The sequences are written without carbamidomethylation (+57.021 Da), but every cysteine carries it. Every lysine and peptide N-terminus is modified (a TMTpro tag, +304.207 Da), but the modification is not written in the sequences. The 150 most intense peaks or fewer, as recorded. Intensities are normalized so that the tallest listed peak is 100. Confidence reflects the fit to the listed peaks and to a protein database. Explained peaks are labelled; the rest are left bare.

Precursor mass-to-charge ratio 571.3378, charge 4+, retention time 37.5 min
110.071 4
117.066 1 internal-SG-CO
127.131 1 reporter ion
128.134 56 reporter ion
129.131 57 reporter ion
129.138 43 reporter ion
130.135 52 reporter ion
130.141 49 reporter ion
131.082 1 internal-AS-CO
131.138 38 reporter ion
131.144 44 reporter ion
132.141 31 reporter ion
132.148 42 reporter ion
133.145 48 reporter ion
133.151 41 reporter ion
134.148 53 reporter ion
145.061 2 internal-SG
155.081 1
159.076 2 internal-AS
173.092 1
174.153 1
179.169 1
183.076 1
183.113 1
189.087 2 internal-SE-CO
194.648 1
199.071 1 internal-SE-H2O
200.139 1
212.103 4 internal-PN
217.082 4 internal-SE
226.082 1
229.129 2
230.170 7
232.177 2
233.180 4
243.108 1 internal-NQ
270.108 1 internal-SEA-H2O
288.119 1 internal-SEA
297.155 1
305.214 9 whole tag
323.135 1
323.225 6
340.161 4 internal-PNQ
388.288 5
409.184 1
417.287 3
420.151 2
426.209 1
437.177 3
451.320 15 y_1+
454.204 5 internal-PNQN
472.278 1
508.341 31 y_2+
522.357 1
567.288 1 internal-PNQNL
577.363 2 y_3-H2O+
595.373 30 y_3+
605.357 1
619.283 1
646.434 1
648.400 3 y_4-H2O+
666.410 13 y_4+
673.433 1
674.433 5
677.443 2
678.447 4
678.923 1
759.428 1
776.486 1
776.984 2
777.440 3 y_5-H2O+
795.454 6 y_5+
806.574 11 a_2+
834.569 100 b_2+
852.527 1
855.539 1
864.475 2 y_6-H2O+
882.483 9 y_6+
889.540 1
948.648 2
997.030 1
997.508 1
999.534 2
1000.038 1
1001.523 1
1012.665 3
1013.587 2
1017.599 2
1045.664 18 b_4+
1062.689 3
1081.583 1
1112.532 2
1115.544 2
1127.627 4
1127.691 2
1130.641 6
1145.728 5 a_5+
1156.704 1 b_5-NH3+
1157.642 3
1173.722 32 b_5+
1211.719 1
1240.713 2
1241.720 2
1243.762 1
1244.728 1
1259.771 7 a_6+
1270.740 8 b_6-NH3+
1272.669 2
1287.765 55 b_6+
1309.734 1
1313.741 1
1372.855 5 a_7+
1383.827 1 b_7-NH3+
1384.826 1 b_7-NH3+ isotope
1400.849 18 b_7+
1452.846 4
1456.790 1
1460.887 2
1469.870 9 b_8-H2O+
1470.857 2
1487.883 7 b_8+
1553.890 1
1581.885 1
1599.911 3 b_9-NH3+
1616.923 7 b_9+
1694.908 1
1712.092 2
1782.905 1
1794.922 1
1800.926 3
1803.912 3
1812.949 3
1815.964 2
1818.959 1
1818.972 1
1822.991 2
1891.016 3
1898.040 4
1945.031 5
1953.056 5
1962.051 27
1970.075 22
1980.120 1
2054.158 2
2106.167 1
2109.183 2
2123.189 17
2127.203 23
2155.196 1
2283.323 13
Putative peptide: PKPNQNLSEASGK
Est. probability: 99%
PTMs: only the fixed ones
Mass error: +0.4 ppm
Cleavages seen: 10 of 12
Protein match: Synaptopodin (Synpo, Q9Z327)
Residues: 700-712
Organism: Rattus norvegicus
Observed mass: 2281.322 Da

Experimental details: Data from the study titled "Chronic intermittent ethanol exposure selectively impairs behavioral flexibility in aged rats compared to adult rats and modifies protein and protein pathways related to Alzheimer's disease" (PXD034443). Sample: Rattus norvegicus. Sample details: material: hippocampus; time: aged (70 weeks old at start); tmt mix: ethanol gavage and water gavage rats; fraction: 11. Proteolysis was carried out with trypsin. Spectrometer: Q Exactive HF.